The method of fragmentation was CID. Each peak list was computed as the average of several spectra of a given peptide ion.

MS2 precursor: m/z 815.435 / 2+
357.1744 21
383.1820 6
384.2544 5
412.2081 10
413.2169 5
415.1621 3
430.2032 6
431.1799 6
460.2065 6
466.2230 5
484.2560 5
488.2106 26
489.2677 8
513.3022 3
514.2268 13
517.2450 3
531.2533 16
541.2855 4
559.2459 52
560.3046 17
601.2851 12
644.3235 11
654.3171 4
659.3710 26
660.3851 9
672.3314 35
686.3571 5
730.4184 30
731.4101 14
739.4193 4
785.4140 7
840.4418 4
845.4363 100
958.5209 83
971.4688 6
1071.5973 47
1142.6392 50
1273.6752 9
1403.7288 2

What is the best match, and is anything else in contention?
{"AGVEMALIDAVANSIR": "confident"}

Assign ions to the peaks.
489.2677 = y(4) | 560.3046 = y(5) | 659.3710 = y(6) | 730.4184 = y(7) | 845.4363 = y(8) | 958.5209 = y(9) | 1071.5973 = y(10) | 1142.6392 = y(11) | 1273.6752 = y(12) | 357.1744 = b(4) | 488.2106 = b(5) | 559.2459 = b(6) | 672.3314 = b(7) | 785.4140 = b(8) | 971.4688 = b(10) | 654.3171 = b(7)-18 | 531.2533 = a(6) | 660.3851 = y(6) iso1 | 731.4101 = y(7) iso1

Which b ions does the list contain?
b4, b5, b6, b7, b8 and b10.

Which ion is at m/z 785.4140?
The peak at m/z 785.4140 comes from b(8), that is, the first 8 residues (AGVEMALI), charge 1+.

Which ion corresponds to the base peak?
m/z: 845.4363 | Ion: y(8) | Description: the last 8 residues (DAVANSIR), charge 1+